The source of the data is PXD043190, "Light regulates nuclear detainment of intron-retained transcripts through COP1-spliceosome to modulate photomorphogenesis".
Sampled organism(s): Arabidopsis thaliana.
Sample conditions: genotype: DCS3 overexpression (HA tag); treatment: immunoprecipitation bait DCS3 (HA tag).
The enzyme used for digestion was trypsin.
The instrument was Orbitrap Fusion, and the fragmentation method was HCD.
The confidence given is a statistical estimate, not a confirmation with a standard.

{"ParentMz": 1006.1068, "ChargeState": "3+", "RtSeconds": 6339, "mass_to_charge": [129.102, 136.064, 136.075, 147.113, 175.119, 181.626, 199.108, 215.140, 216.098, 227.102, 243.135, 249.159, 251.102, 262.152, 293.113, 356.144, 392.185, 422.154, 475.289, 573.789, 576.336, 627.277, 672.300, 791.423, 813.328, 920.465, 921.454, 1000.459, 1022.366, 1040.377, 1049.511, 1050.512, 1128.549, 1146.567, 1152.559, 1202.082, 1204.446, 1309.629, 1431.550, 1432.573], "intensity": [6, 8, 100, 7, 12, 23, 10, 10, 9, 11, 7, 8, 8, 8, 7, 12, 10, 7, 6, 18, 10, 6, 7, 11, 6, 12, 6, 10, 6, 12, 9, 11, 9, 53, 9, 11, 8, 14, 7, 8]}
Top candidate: EDGSTEYEEYIDYLYPEESQTTNLK (90%)
PTMs: none; Molecular formula: C132H190N28O53; Monoisotopic mass: 3015.3033 Da; Explained intensity: 70%; Neutral mass: 3015.299 Da; Stretches of unproven order: E1-E9, Y10-D12, Y13-L14, S19-Q20, T22-L24
What each peak is:
- Imm-Y, 136.075
- y(10), 1146.567
- y(10)²⁺, 573.789
- y(11), 1309.629
- y(8), 920.465
- int(PEE), 356.144
- b(9), 1040.377
- int(PE), 227.102
- y(9) M+1, 1050.512
- y(7), 791.423
- int(PE-CO), 199.108
- int(YID), 392.185
- y(5), 576.336
- int(SQ), 216.098
- y(9), 1049.511
- y(10)-H2O, 1128.549
- int(EY), 293.113
- int(EYE), 422.154
- y(1), 147.113
- b(12), 1431.550
- y(1)-H2O, 129.102
- y(4), 475.289
- b(9)-H2O, 1022.366